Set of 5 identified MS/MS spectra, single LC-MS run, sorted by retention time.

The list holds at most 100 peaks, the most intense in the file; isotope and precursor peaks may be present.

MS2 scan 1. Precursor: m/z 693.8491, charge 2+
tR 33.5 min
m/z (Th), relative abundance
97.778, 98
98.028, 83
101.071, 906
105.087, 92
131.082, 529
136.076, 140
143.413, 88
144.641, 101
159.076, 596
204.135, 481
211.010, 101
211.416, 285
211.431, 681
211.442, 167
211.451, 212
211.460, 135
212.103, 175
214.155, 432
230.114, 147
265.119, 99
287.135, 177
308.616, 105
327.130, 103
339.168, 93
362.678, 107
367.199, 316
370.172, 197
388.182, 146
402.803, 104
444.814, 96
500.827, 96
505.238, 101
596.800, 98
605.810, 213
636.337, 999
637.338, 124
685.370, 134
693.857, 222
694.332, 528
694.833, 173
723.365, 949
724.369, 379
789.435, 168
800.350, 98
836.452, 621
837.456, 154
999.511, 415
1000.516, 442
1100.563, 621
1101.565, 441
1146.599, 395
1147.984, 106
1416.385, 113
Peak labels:
204.135  y2 +GK
367.199  y3 +Y
636.337  y6 +PTA
723.365  y7 +S
836.452  y8 +L
999.511  y9 +Y
1100.563  y10 +T
159.076  b2 +SA
287.135  b3 +Q
388.182  b4 +T
605.810  y11-H2O 2+
370.172  b4-H2O
131.082  a2
212.103  int QT-H2O
230.114  int QT
265.119  int TY
101.071  immonium Q
136.076  immonium Y
637.338  y6 isotope
724.369  y7 isotope
837.456  y8 isotope
1000.516  y9 isotope
1101.565  y10 isotope
Possible sequences:
#1 SAQTYLSPTAYGK | 0.99
Protein's organism: Synechocystis sp. | Neutral mass: 1385.684 Da

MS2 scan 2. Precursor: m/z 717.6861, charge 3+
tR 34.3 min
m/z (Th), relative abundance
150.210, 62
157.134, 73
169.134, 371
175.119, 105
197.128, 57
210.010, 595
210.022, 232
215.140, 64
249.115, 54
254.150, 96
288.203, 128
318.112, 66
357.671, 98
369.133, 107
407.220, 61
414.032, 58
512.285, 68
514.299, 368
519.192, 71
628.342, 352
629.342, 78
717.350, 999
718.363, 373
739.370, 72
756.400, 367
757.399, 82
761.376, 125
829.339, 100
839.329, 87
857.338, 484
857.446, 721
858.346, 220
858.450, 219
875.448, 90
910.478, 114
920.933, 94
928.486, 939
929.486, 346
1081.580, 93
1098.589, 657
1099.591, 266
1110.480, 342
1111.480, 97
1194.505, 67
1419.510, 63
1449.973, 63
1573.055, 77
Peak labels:
175.119  y1 +R
288.203  y2 +L
514.299  y4 +PE
628.342  y5 +N
756.400  y6 +Q
857.446  y7 +T
928.486  y8 +A
1098.589  y10 +GI
369.133  b3 +AC[+57.0215]H
857.338  b7
1110.480  b10 +PVG
739.370  y6-NH3
910.478  y8-H2O
512.285  y9-H2O 2+
839.329  b7-H2O
829.339  a7
169.134  int PV-CO
197.128  int PV
254.150  int PVG
629.342  y5 isotope
757.399  y6 isotope
858.346  b7 isotope
858.450  y7 isotope
929.486  y8 isotope
1099.591  y10 isotope
1111.480  b10 isotope
Possible sequences:
#1 AC[+57.0215]HLNTC[+57.0215]PVGIATQNPELR | 0.99
Protein's organism: Synechocystis sp. | Neutral mass: 2150.036 Da

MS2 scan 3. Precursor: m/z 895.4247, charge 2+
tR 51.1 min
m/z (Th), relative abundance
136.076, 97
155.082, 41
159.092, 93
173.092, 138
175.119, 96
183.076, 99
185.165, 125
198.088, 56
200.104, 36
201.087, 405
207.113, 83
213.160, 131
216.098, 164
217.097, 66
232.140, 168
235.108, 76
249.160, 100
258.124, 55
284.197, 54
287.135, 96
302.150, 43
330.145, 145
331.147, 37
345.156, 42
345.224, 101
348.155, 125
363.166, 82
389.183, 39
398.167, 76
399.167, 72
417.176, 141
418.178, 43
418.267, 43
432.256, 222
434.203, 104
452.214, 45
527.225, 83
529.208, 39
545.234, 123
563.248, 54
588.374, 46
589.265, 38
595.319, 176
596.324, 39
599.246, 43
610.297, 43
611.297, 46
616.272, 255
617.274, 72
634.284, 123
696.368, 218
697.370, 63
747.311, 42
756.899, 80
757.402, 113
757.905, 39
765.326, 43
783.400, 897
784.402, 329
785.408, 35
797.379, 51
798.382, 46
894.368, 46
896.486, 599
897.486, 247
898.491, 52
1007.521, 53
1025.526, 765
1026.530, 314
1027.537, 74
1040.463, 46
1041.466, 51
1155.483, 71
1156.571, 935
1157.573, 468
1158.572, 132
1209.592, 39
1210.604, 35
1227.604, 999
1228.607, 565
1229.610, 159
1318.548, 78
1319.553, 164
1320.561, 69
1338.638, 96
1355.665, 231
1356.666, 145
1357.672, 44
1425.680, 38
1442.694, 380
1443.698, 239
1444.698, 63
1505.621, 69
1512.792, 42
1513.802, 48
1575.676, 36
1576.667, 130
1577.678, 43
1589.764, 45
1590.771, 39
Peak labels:
175.119  y1 +R
232.140  y2 +G
345.224  y3 +L
432.256  y4 +S
595.319  y5 +Y
696.368  y6 +T
783.400  y7 +S
1025.526  y9 +EI
1156.571  y10 +M
1227.604  y11 +A
1355.665  y12 +Q
1442.694  y13 +S
1589.764  y14 +F
201.087  b2 +EA
348.155  b3 +F
563.248  b5 +SQ
634.284  b6 +A
765.326  b7 +M
1007.521  y9-H2O
1209.592  y11-H2O
1338.638  y12-NH3
1425.680  y13-NH3
183.076  b2-H2O
330.145  b3-H2O
417.176  b4-H2O
545.234  b5-H2O
616.272  b6-H2O
747.311  b7-H2O
173.092  a2
198.088  int SQ-H2O
200.104  int QA
207.113  int FS-CO
216.098  int SQ
217.097  int FS-H2O
235.108  int FS
287.135  int SQA
345.156  int FSQ-H2O
363.166  int FSQ
418.178  int SQAM
434.203  int AFSQ
136.076  immonium Y
331.147  b3-H2O isotope
596.324  y5 isotope
617.274  b6-H2O isotope
697.370  y6 isotope
784.402  y7 isotope
785.408  y7 2nd isotope
1026.530  y9 isotope
1027.537  y9 2nd isotope
1157.573  y10 isotope
1158.572  y10 2nd isotope
1210.604  y11-H2O isotope
1228.607  y11 isotope
1229.610  y11 2nd isotope
1356.666  y12 isotope
1357.672  y12 2nd isotope
1443.698  y13 isotope
1444.698  y13 2nd isotope
1590.771  y14 isotope
Possible sequences:
#1 EAFSQAMEISTYSLGR | 0.99
Protein's organism: Synechocystis sp. | Neutral mass: 1788.835 Da

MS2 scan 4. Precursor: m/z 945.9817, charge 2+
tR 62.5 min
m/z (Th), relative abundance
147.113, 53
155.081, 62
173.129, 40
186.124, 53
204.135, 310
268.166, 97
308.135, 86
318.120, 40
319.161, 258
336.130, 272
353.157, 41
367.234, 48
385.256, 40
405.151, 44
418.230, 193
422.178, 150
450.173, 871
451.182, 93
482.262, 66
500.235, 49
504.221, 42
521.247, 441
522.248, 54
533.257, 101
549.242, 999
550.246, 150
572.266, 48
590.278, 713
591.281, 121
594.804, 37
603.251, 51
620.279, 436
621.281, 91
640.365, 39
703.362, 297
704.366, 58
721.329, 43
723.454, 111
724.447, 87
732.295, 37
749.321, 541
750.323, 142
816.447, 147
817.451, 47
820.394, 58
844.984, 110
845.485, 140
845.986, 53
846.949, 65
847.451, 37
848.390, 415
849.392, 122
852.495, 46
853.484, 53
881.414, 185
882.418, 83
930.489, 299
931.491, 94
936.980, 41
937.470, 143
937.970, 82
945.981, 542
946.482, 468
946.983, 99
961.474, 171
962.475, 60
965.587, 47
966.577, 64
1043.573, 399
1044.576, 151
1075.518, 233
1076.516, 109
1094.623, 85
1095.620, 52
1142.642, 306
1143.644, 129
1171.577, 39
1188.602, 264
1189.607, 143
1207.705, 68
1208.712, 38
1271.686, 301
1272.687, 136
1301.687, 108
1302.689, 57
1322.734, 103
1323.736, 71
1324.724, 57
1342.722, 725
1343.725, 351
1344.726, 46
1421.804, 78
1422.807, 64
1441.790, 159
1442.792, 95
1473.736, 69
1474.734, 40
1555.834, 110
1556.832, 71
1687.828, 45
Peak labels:
147.113  y1 +K
204.135  y2 +G
319.161  y3 +D
418.230  y4 +V
533.257  y5 +D
590.278  y6 +G
703.362  y7 +I
816.447  y8 +L
930.489  y9 +N
1043.573  y10 +L
1142.642  y11 +V
1271.686  y12 +E
1342.722  y13 +A
1441.790  y14 +V
1555.834  y15 +N
846.949  y16 2+ +H
336.130  b3 +[-17.0265]-QSH
450.173  b4 +N
549.242  b5 +V
620.279  b6 +A
749.321  b7 +E
848.390  b8 +V
961.474  b9 +L
1075.518  b10 +N
1188.602  b11 +L
594.804  b11 2+
1301.687  b12 +I
1473.736  b14 +GD
1687.828  b16 +VD
186.124  y2-H2O
572.266  y6-H2O
318.120  b3-H2O
603.251  b6-NH3
732.295  b7-NH3
1171.577  b11-NH3
308.135  a3
422.178  a4
521.247  a5
721.329  a7
820.394  a8
936.980  parent-H2O 2+
937.470  parent-NH3 2+
945.981  parent 2+
522.248  a5 isotope
550.246  b5 isotope
591.281  y6 isotope
621.281  b6 isotope
704.366  y7 isotope
750.323  b7 isotope
817.451  y8 isotope
847.451  y16 2+ isotope
849.392  b8 isotope
931.491  y9 isotope
937.970  parent-NH3 2+ isotope
946.482  parent 2+ isotope
946.983  parent 2+ 2nd isotope
962.475  b9 isotope
1044.576  y10 isotope
1076.516  b10 isotope
1143.644  y11 isotope
1189.607  b11 isotope
1272.687  y12 isotope
1302.689  b12 isotope
1343.725  y13 isotope
1344.726  y13 2nd isotope
1442.792  y14 isotope
1474.734  b14 isotope
1556.832  y15 isotope
Possible sequences:
#1 [-17.0265]-QSHNVAEVLNLIGDVDGK | 0.99
Protein's organism: Synechocystis sp. | Neutral mass: 1889.949 Da

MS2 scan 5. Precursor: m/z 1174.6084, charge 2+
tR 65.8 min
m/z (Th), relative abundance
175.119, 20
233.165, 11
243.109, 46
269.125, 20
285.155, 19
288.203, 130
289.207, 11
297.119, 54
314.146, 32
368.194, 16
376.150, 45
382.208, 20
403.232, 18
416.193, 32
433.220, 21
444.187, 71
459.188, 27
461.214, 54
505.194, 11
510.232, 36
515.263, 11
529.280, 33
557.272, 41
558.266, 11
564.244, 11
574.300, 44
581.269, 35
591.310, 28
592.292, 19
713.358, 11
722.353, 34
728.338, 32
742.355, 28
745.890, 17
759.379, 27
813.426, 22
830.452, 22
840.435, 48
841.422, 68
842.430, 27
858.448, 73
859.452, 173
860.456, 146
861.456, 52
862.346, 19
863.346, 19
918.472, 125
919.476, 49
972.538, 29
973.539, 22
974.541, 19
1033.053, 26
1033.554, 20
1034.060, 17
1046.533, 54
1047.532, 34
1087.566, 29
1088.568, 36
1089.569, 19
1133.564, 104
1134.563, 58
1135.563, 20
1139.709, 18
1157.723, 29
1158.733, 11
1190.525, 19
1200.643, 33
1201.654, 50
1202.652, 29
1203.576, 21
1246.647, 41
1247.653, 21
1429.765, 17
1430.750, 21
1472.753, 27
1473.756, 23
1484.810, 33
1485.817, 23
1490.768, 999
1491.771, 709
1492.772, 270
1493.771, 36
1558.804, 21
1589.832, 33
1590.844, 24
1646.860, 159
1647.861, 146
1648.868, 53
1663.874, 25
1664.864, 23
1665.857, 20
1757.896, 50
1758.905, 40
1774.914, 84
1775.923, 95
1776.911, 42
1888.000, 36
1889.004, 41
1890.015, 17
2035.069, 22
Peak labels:
175.119  y1 +R
288.203  y2 +L
403.232  y3 +D
591.310  y5 +ST
722.353  y6 +M
918.472  y8 +PV
1046.533  y10 +GA
1133.564  y11 +S
1246.647  y12 +L
1490.768  y14 +PF
745.890  y14 2+
1589.832  y15 +V
1646.860  y16 +G
1774.914  y17 +Q
1888.000  y18 +I
2035.069  y19 +F
243.109  b3 +GNA
314.146  b4 +A
461.214  b5 +F
574.300  b6 +I
759.379  b8 +QG
858.448  b9 +V
1430.750  b15
1757.896  b18 +PVM
1472.753  y14-H2O
297.119  b4-NH3
444.187  b5-NH3
557.272  b6-NH3
742.355  b8-NH3
840.435  b9-H2O
841.422  b9-NH3
433.220  a5
830.452  a9
285.155  int QGV
382.208  int QGVP
289.207  y2 isotope
842.430  b9-NH3 isotope
919.476  y8 isotope
1047.532  y10 isotope
1134.563  y11 isotope
1135.563  y11 2nd isotope
1247.653  y12 isotope
1473.756  y14-H2O isotope
1491.771  y14 isotope
1492.772  y14 2nd isotope
1493.771  y14 3rd isotope
1590.844  y15 isotope
1647.861  y16 isotope
1648.868  y16 2nd isotope
1758.905  b18 isotope
1775.923  y17 isotope
1889.004  y18 isotope
1890.015  y18 2nd isotope
Possible sequences:
#1 GNAAFIQGVPFLSGAPVMSTDLR | 0.99
Protein's organism: Synechocystis sp. | Neutral mass: 2347.202 Da

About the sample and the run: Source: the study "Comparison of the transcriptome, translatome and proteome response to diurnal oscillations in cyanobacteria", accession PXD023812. Sample origin: Synechocystis sp. PCC 6803 substr. GT-I. Sample details: strain: PCC 6803 substrain GT-I; material: cells; medium: BG-11; setting: turbidostat photobioreactor, artificial day-night light regime, 7% CO2. Digestion enzyme: trypsin. Fragmentation by HCD; spectra measured on Q Exactive HF.